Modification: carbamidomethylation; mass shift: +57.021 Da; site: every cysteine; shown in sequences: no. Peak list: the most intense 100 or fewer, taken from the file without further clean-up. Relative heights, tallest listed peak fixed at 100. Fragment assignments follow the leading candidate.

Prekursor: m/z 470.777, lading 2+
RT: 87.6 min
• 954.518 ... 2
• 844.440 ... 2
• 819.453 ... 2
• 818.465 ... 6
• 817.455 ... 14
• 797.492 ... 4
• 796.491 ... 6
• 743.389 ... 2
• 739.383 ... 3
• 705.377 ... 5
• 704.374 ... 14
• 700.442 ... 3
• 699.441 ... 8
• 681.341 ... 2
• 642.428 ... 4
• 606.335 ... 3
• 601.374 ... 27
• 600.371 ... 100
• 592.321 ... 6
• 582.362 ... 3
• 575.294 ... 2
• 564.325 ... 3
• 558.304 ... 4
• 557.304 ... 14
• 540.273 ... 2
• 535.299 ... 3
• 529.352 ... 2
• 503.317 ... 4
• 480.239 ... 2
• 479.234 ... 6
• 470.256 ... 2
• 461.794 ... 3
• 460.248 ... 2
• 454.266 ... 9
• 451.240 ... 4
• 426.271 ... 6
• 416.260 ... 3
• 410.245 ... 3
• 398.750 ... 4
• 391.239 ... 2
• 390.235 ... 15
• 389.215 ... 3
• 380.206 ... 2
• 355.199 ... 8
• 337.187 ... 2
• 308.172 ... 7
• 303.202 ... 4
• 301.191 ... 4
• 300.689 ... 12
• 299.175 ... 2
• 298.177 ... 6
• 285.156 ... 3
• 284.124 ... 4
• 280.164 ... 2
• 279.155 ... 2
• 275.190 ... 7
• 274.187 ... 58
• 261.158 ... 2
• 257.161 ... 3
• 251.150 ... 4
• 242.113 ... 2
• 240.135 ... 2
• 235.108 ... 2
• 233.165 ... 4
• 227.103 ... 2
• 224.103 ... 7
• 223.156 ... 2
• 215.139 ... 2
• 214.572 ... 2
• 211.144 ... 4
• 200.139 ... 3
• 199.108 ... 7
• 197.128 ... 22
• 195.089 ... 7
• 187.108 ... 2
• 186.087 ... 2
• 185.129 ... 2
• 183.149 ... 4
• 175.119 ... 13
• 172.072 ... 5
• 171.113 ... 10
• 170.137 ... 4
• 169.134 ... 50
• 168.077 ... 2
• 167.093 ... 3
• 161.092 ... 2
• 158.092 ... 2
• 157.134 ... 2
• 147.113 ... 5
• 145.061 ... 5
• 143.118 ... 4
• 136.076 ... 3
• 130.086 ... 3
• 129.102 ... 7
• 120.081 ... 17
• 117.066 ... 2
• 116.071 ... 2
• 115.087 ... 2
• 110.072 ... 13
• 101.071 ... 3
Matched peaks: 600.371 y6 | 601.374 y6 isotope | 390.235 y4 | 300.689 y6(2+) | 454.266 int. PLSGV | 699.441 y7 | 355.199 int. PLSG | 224.103 b2-18 | 129.102 y1-18 | 298.177 int. PLS | 796.491 y8 | 145.061 b1 | 147.113 y1 | 503.317 y5 | 797.492 y8 isotope | 398.750 y8(2+) | 301.191 y6(2+) isotope | 303.202 y3 | 582.362 y6-18 | 130.086 y1-17 | 700.442 y7 isotope | 242.113 b2 | 187.108 y4-17(2+) | 280.164 int. PLS-18 | 391.239 y4 isotope | 117.066 a1
Proposed peptide: [+43.0058]-TPVPLSGVK
Confidence in the match: strong
Modified residues: carbamylation on the N-terminus
Formula: C42H73N11O13
Theoretical neutral mass: 939.5389 Da
Matched intensity: 37%
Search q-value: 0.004
Protein: NodB homology domain-containing protein (DPMN_078222, A0A9D3YNE7)
Protein positions: 311-319
Observed mass: 939.539 Da

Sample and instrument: Origin (species): Dreissena rostriformis bugensis. Recorded for this sample: material: digestive gland. The peptides result from digestion with trypsin. These spectra were measured on Q Exactive HF-X.